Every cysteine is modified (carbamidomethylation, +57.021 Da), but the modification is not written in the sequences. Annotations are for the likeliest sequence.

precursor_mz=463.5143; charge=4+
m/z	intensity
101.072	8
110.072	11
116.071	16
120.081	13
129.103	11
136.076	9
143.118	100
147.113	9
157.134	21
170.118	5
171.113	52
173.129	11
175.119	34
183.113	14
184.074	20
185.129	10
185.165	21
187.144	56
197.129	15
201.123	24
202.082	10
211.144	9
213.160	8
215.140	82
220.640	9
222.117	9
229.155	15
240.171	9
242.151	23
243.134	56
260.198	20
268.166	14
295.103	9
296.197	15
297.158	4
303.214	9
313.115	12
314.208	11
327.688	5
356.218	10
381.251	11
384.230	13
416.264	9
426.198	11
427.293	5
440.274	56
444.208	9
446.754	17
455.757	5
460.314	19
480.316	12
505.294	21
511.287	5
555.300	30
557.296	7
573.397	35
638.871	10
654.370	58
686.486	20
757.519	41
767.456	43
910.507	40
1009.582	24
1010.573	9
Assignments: 175.119 (y1), 303.214 (y2), 440.274 (y3), 220.640 (y3^2), 555.300 (y4), 654.370 (y5), 327.688 (y5^2), 767.456 (y6), 384.230 (y6^2), 910.507 (y7), 455.757 (y7^2), 1009.582 (y8), 505.294 (y8^2), 243.134 (b2), 444.208 (b5), 557.296 (b6), 446.754 (y7-H2O^2), 638.871 (y11-H2O^2), 426.198 (b5-H2O), 215.140 (a2), 157.134 (internal LA-CO), 173.129 (internal SL-CO), 183.113 (internal SL-H2O), 185.129 (internal LA), 185.165 (internal IV-CO), 201.123 (internal SL), 202.082 (internal GGS), 213.160 (internal IV), 296.197 (internal TIV-H2O), 314.208 (internal TIV), 356.218 (internal IVE[Methyl]), 110.072 (H immonium)
Candidates, best first:
#1 LEGGSLATIVE[Methyl]IVDHKR - high
Modified residues: methylation on E11
Error: +1.0 ppm
Share of listed intensity explained: 54%
Cleavages seen: 11 of 16
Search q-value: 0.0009
Protein match: Ribosomal protein L14 (NCU00634, Q7SI18)
Protein positions: 22-38
Protein's organism: Neurospora crassa
Measured neutral mass: 1850.028 Da

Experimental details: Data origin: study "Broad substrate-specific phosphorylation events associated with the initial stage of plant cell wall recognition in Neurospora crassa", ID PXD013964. Source organism: Neurospora crassa. Sample conditions: strain: FGSC 2489; genotype: wild type; medium: Vogel's salts, pre-grown on 2% sucrose; treatment: D-galacturonic acid + L-rhamnose; dose: 1 mM each; time: 2 minute. Protease used: trypsin. The mass spectrometer used for acquisition was Q Exactive.